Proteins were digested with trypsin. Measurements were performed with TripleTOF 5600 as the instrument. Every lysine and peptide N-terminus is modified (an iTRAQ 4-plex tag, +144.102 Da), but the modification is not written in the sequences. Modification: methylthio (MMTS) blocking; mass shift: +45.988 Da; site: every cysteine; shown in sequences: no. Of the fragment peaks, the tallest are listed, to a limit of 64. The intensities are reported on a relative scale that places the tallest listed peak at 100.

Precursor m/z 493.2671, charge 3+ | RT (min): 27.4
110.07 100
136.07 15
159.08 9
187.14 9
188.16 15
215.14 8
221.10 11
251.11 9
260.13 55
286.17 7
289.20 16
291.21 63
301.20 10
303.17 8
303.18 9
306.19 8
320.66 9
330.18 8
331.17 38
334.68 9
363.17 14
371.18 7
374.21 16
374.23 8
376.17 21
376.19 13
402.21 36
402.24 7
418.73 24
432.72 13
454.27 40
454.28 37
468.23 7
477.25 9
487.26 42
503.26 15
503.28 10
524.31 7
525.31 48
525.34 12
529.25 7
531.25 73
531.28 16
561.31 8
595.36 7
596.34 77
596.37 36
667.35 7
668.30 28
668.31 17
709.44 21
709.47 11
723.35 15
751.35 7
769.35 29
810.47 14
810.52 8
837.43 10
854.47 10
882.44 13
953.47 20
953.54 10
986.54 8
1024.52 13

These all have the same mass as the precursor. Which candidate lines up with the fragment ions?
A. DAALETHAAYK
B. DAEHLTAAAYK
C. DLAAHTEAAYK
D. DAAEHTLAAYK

Candidate D. Matching b and y ions: 9 for A, 8 for B, 7 for C and 14 for D.

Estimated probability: 99%
Peaks accounted for: internal TL = 215.14, b1 = 260.13, internal TLA = 286.17, y1 = 291.21, a2 = 303.18, b2 = 331.17, a3 = 374.21, b6-H2O²⁺ = 376.17, b3 = 402.21, b7-H2O²⁺ = 432.72, y2 = 454.28, b8-H2O²⁺ = 468.23, parent-H2O³⁺ = 487.26, y3 = 525.31, b4 = 531.25, y4 = 596.34, b5 = 668.31, y5 = 709.44, b6-H2O = 751.35, b6 = 769.35, y6 = 810.47, b7 = 882.44, b8 = 953.47, b9 = 1024.52